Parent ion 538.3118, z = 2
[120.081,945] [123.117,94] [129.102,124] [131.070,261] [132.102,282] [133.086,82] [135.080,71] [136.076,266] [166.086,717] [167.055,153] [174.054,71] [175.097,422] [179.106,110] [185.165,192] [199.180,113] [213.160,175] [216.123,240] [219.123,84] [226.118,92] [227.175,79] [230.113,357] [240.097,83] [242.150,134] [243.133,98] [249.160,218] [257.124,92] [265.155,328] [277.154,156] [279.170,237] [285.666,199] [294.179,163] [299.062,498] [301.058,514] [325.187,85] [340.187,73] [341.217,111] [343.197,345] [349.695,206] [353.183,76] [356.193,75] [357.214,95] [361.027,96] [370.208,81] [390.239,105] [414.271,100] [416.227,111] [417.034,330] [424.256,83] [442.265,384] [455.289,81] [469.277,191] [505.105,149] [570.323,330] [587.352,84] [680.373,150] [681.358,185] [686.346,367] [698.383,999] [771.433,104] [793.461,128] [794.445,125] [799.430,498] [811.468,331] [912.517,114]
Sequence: TQLVQQIVF
Posterior probability: 0.99
Modified residues: none | Theoretical neutral mass: 1074.6073 Da | Precursor error: +1.6 ppm | Share of listed intensity explained: 44% | Backbone bonds with an ion: 7 of 8 | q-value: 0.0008 | Source protein: Rho family-interacting cell polarization regulator 2 (RIPOR2, Q9Y4F9) | Taxon: Homo sapiens | Residues the ladder does not order: T1-Q2
Peak assignments:
imm(F): 120.081
y1: 166.086
b2: 230.113
y2: 265.155
b3-18: 325.187
int. QLV: 341.217
b3: 343.197
int. VQQ: 356.193
int. QQI: 370.208
a4: 414.271
b4-18: 424.256
b4: 442.265
int. QLVQ: 469.277
b5: 570.323
b6-18: 680.373
b6-17: 681.358
b6: 698.383
b7-18: 793.461
b7-17: 794.445
b7: 811.468

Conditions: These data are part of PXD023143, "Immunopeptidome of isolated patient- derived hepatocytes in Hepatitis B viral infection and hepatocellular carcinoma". This sample is of Homo sapiens origin. Conditions of this sample: extract: HLA-I bound peptides (immunoprecipitation). No protease digestion was performed before the peptides were measured. Instrument: Orbitrap Fusion Lumos; fragmentation: HCD.